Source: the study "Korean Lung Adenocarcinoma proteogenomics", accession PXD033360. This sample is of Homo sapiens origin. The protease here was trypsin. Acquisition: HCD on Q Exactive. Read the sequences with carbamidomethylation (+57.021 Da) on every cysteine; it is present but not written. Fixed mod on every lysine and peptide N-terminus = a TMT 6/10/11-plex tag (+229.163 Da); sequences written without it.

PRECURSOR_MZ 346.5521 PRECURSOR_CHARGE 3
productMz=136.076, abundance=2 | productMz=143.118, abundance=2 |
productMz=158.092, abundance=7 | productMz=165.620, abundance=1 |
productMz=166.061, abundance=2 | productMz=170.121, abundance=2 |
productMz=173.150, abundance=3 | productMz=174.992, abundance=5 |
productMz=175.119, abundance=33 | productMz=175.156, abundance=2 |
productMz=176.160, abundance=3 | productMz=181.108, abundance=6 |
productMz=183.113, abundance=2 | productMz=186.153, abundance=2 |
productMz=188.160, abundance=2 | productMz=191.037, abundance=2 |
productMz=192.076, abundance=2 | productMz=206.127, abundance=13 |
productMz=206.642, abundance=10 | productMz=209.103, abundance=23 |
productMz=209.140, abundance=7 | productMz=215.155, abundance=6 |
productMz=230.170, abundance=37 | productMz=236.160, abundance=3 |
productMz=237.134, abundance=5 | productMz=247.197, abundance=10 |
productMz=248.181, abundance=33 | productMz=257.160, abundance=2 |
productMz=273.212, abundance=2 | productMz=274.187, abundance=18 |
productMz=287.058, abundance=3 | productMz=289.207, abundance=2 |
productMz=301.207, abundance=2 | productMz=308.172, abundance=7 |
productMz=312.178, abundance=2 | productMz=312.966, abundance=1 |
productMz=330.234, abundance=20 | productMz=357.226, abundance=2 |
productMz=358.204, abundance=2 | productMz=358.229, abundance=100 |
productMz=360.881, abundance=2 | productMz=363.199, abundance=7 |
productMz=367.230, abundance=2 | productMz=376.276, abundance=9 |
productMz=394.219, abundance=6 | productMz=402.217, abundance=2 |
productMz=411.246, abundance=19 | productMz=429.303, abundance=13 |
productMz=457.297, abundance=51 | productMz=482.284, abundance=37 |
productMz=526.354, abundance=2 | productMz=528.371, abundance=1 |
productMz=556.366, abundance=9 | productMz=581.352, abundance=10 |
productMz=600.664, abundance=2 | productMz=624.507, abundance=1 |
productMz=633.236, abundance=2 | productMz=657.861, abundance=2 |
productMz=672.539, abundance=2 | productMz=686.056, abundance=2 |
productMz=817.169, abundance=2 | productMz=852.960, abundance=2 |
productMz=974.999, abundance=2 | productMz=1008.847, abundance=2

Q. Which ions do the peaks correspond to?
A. y1-NH3 = 158.092; y1 = 175.119; internal-AH-CO = 181.108; y3^2 = 206.127; internal-AH = 209.103; internal-HV-CO = 209.140; intact tag = 230.170; internal-HV = 237.134; y2-NH3 = 257.160; y2 = 274.187; internal-VAH = 308.172; a1 = 330.234; b1 = 358.229; y3-NH3 = 394.219; y3 = 411.246; a2 = 429.303; b2 = 457.297; y4 = 482.284; a3 = 528.371; b3 = 556.366; y5 = 581.352

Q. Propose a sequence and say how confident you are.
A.
1. QVVAHVR (prob. 99%)